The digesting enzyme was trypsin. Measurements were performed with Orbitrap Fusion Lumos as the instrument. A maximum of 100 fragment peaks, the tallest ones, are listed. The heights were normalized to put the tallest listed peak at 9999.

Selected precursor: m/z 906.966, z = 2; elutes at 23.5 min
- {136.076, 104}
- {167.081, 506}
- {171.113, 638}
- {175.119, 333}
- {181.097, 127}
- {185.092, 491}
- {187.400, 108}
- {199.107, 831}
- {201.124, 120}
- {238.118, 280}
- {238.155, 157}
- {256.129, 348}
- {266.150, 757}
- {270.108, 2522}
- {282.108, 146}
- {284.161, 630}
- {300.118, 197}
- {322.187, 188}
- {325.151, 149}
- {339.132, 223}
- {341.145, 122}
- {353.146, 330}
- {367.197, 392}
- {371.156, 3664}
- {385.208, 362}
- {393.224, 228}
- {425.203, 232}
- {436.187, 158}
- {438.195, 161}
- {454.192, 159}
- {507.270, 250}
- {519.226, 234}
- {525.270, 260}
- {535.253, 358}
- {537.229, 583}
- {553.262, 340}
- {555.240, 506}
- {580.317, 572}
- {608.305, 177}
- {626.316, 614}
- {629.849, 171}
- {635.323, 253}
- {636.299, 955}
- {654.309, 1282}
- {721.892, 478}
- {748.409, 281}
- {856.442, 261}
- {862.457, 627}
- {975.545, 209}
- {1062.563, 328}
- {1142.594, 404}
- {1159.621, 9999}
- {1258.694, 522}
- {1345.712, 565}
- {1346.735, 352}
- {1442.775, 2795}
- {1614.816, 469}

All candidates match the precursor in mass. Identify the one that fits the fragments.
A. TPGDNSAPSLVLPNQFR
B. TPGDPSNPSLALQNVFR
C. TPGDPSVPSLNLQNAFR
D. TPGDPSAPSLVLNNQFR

Pick C, TPGDPSVPSLNLQNAFR.

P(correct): 99%
Fragment annotation: y10 = 1159.621, b4 = 371.156, y13 = 1442.775, internal PGD = 270.108, b7 = 654.309, b7-H2O = 636.299, b2 = 199.107, internal PSV-H2O = 266.150, a2 = 171.113, internal PSV = 284.161, y7 = 862.457, a7 = 626.316, b6-H2O = 537.229, y10^2 = 580.317, y12 = 1345.712, y11 = 1258.694, internal PS-H2O = 167.081, b6 = 555.240, internal PS = 185.092, y13^2 = 721.892, y15 = 1614.816, y10-NH3 = 1142.594, b3 = 256.129, internal PGDPSV = 553.262, y1 = 175.119, b4-H2O = 353.146, y9 = 1062.563, y6 = 748.409, b3-H2O = 238.118, y16^2 = 856.442, y5 = 635.323, y4 = 507.270, y3 = 393.224, y8 = 975.545, internal DPS = 300.118, y2 = 322.187, y11^2 = 629.849, internal PGDPS = 454.192, internal DPS-H2O = 282.108, b2-H2O = 181.097, internal SL = 201.124